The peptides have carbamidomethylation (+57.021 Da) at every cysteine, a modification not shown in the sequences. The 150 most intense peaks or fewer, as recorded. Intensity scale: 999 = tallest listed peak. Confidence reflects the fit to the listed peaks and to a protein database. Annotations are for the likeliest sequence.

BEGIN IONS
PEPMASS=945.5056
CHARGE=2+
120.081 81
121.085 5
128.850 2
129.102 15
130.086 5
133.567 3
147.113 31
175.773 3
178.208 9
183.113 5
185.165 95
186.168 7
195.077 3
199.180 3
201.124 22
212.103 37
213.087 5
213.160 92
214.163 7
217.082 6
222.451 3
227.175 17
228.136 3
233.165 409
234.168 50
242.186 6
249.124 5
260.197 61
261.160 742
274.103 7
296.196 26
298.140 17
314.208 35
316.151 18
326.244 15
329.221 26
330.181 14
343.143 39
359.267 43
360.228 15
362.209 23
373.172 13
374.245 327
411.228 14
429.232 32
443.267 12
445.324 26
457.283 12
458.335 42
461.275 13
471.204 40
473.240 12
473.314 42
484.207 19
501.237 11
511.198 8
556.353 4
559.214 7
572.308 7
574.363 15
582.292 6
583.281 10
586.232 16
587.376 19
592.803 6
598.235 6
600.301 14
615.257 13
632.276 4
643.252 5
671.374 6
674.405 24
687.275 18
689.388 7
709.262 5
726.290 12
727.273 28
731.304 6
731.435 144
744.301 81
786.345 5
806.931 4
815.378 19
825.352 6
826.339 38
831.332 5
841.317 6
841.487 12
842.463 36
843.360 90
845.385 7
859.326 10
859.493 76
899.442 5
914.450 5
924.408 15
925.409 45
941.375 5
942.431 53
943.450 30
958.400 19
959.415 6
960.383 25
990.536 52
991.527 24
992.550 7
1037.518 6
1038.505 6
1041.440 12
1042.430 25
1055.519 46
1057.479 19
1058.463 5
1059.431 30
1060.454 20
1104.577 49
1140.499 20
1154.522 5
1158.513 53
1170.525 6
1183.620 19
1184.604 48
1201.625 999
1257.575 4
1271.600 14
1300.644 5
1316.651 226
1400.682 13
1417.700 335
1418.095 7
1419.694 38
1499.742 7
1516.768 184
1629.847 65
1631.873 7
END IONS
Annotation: 147.11 is y1 +K, 260.20 is y2 +L, 359.27 is y3 +V, 458.34 is y4 +V, 587.38 is y5 +E, 674.41 is y6 +S, 731.44 is y7 +G, 859.49 is y8 +Q, 990.54 is y9 +M, 1104.58 is y10 +N, 1201.63 is y11 +P, 1316.65 is y12 +D, 1417.70 is y13 +T, 1516.77 is y14 +V, 1629.85 is y15 +I, 261.16 is b2 +FI, 374.25 is b3 +I, 473.31 is b4 +V, 574.36 is b5 +T, 689.39 is b6 +D, 129.10 is y1-H2O, 130.09 is y1-NH3, 242.19 is y2-H2O, 841.49 is y8-H2O, 842.46 is y8-NH3, 1183.62 is y11-H2O, 1184.60 is y11-NH3, 592.80 is y11-NH3 2+, 1400.68 is y13-NH3, 1499.74 is y14-NH3, 556.35 is b5-H2O, 671.37 is b6-H2O, 233.17 is a2, 183.11 is VT-H2O internal, 185.17 is IV-CO internal, 199.18 is II-CO internal, 201.12 is VT internal, 212.10 is PN internal, 213.09 is DP internal, 213.16 is IV internal, 217.08 is TD internal, 227.18 is II internal, 274.10 is GSE internal, 296.20 is IVT-H2O internal, 298.14 is VTD-H2O internal, 314.21 is IVT internal, 316.15 is VTD internal, 326.24 is IIV internal, 343.14 is PNM internal, 373.17 is GSEV internal, 429.23 is IVTD internal, 471.20 is PNMQ internal, 615.26 is PNMQGS internal, 120.08 is immonium F, 121.09 is immonium F isotope, 186.17 is IV-CO internal isotope, 214.16 is IV internal isotope, 234.17 is a2 isotope
Plausible peptides:
* FIIVTDPNMQGSEVVLK | high
Mods: none; Formula: C85H140N20O26S; Bond coverage: 15 of 16; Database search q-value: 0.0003; Protein: Trafficking protein particle complex subunit (LOC113497809, A0A7E5VYD8)

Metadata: Organisms in this study: Spodoptera frugiperda and Trichoplusia ni. Experimental condition: strain: High Five; material: cells; extract: tryptic peptides, high pH reversed-phase prefractionated; method: MaxQuant Andromeda peak list, HCD FTMS. Cleaved with trypsin. Fragments with a clear isotope pattern were recalculated as singly charged ions.